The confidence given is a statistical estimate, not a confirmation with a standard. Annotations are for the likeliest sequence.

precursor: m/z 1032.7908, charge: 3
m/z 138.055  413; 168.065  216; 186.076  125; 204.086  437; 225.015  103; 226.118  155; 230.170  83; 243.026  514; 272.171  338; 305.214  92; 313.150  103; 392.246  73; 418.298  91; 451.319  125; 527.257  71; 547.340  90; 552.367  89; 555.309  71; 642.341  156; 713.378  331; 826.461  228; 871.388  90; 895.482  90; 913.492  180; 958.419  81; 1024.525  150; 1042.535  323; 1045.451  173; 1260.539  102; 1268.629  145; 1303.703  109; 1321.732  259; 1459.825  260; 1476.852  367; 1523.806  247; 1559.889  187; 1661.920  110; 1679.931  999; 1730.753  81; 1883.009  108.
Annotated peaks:
y2 272.171
intact tag 305.214
internal-PQS 313.150
b1 392.246
y5-H3PO4 527.257
b2 555.309
b3 642.341
b4 713.378
b5 826.461
y9-H3PO4 871.388
b6-H2O 895.482
b6 913.492
y10-H3PO4 958.419
b7-H2O 1024.525
b7 1042.535
y11-H3PO4 1045.451
y13-H3PO4 1260.539
b9 1268.629
y18-H3PO4 1730.753
Suggested sequence: (tmtpro)-SYSALSEPEPQSSASQSSGASEADS(ph)PR
How sure: high
Mods: a TMTpro tag on the N-terminus and phosphorylation on S25
Elemental formula: C117[13C]7H196N33[15N]2O55P
Explained intensity: 36%
Bonds covered: 9 of 26
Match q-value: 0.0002
Protein match: Mediator of DNA damage checkpoint protein 1 (Mdc1, Q5PSV9)
Protein positions: 1419-1445
Organism: Mus musculus

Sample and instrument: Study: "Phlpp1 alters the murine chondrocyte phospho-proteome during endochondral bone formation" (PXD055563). The specimen is from Mus musculus. Experimental condition: material: chondrocytes; extract: phosphopeptide enriched (Fe-NTA); fraction: 11. The protein sample was treated with trypsin for digestion. Tandem mass spectra were obtained on Orbitrap Fusion Lumos.